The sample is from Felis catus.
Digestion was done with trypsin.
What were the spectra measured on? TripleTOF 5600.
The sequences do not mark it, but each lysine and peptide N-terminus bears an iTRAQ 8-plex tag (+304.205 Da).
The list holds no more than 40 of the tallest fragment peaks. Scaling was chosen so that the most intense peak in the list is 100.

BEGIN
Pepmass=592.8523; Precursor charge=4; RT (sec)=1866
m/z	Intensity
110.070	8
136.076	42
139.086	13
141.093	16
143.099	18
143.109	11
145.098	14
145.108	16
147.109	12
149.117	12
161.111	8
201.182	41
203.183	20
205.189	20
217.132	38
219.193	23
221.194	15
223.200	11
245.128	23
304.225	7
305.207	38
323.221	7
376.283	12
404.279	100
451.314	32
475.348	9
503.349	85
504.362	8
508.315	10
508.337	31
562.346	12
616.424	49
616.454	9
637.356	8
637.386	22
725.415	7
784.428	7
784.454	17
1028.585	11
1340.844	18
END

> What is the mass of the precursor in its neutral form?
Result 2367.380 Da; calc: (m/z − 1.00728) × 4.

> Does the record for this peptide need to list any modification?
The answer is no.

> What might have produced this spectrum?
VVIYEKPFFEGK 99%

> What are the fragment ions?
| m/z | ion |
|---|---|
| 451.314 | y1 |
| 508.337 | y2 |
| 637.386 | y3 |
| 784.454 | y4 |
| 1028.585 | y6 |
| 404.279 | b1 |
| 503.349 | b2 |
| 616.424 | b3 |
| 1340.844 | b6 |
| 376.283 | a1 |
| 475.348 | a2 |
| 217.132 | internal PF-28 |
| 245.128 | internal PF |
| 562.346 | internal EK |
| 725.415 | internal YEK |
| 136.076 | imm Y |

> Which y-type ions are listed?
y1, y2, y3, y4 and y6.

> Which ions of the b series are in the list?
b1, b2, b3 and b6.